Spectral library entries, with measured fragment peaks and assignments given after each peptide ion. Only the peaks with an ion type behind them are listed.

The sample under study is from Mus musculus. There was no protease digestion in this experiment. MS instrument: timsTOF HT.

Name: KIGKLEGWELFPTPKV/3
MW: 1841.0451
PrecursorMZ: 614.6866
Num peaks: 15
343.23 63 y3
444.28 15 y4
456.77 18 b8++
521.29 38 b9++
541.34 100 y5
577.83 31 b10++
609.02 31 p-NH3+++
609.35 44 p-NH3+++ isotope
651.37 19 b11++
669.43 14 b6
688.40 49 y6
800.94 40 y14++
801.49 20 y7
857.48 33 y15++
912.53 13 b8
Conf.: confident